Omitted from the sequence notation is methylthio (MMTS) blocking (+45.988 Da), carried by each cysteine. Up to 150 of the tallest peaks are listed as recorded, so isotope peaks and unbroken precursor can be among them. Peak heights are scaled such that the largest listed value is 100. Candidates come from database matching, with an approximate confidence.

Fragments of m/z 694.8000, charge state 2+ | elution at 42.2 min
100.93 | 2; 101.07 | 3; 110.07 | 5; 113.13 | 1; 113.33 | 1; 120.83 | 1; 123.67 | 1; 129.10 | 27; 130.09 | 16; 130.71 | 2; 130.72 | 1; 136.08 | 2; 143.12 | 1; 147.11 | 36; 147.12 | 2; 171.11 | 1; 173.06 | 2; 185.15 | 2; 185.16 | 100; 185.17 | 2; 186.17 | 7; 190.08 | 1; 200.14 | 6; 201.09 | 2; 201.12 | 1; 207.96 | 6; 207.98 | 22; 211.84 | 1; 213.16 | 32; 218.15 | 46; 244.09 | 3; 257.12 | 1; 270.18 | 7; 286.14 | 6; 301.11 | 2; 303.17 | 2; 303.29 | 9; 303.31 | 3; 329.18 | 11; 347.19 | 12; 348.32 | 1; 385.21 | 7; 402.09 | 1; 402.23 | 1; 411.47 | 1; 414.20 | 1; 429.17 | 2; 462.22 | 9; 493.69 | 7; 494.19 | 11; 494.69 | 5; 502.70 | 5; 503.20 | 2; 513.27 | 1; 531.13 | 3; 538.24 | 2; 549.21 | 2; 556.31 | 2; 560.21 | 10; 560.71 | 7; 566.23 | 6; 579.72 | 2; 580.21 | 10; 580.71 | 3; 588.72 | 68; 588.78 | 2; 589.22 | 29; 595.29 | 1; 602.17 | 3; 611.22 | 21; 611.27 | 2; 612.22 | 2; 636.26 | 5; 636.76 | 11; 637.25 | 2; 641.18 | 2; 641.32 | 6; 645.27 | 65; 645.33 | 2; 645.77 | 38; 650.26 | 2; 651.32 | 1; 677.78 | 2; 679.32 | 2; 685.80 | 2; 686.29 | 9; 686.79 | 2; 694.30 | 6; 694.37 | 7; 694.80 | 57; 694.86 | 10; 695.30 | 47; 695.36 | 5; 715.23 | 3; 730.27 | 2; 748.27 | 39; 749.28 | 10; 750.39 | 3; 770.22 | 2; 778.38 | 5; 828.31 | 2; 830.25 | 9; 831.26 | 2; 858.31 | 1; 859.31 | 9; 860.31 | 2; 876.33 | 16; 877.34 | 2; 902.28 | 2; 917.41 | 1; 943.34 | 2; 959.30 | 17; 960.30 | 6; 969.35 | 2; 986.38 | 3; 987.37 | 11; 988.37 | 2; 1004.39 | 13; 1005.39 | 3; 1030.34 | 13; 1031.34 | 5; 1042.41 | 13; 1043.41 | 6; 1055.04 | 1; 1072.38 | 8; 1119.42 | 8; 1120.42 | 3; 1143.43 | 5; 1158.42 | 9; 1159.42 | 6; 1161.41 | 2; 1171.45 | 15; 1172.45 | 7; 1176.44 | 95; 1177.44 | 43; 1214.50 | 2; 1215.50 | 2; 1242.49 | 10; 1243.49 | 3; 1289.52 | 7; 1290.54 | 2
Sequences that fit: {"VLGDQQHCDEAK": "confident"}
Theoretical neutral mass: 1387.5860 Da
Precursor mass error: -0.4 ppm
Share of listed intensity explained: 84%
Cleavages seen: 11 of 11
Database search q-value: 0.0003
Organism: Mus musculus
Peptide ends: one end was not made by the enzyme
Fragment assignments:
mz,ion
185.16,a2
1176.44,y10
588.72,y10(2+)
645.27,y11(2+)
694.80,p(2+)
695.30,p(2+) iso1
218.15,y2
1177.44,y10 iso1
748.27,y6
645.77,y11(2+) iso1
147.11,y1
213.16,b2
589.22,y10(2+) iso1
129.10,y1-H2O
611.22,y5
130.09,y1-NH3
876.33,y7
1171.45,b10
1042.41,b9
1004.39,y8
347.19,y3
636.76,y11-NH3(2+)
494.19,y8-NH3(2+)
329.18,y3-H2O
987.37,y8-NH3
560.21,y9(2+)
749.28,y6 iso1
580.21,y10-NH3(2+)
1242.49,b11
859.31,y7-NH3
686.29,p-NH3(2+)
1158.42,y10-H2O
462.22,y4
1119.42,y9
1289.52,y11
493.69,y8-H2O(2+)
1172.45,b10 iso1
385.21,b4
186.17,a2 iso1
270.18,b3
560.71,y9(2+) iso1
286.14,int LGD
1159.42,y10-H2O iso1
1043.41,b9 iso1
200.14,y2-H2O
641.32,b6
778.38,b7
636.26,y11-H2O(2+)
110.07,immonium H
502.70,y8(2+)
494.69,y8-NH3(2+) iso1
244.09,int DQ
1243.49,b11 iso1
750.39,a7
531.13,int HCDE
101.07,immonium Q
986.38,y8-H2O
1005.39,y8 iso1
580.71,y10-NH3(2+) iso1
1120.42,y9 iso1
988.37,y8-NH3 iso1
860.31,y7-NH3 iso1
301.11,int GDQ
685.80,p-H2O(2+)
612.22,y5 iso1
579.72,y10-H2O(2+)
730.27,y6-H2O
173.06,int GD
877.34,y7 iso1
686.79,p-NH3(2+) iso1
637.25,y11-NH3(2+) iso1
201.09,int EA
503.20,y8(2+) iso1
429.17,int GDQQ
414.20,int LGDQ
402.09,int HCD
257.12,int QQ
513.27,b5
201.12,y2-NH3
171.11,int LG
143.12,int LG-CO

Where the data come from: This sample is of Mus musculus origin. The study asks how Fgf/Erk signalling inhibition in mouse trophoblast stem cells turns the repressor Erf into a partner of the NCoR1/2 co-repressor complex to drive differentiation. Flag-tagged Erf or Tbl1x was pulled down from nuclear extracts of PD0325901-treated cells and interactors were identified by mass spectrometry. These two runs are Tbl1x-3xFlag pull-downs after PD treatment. Recorded for this sample: strain: TSGFP trophoblast stem cell line; material: trophoblast stem cells; genotype: Tbl1x-3xFlag overexpression; treatment: PD0325901; dose: 3 µM; extract: anti-FLAG co-immunoprecipitation of nuclear extract, on-bead digest; method: Q Exactive HF. The protease used was trypsin. The technique used to fragment the peptides was HCD.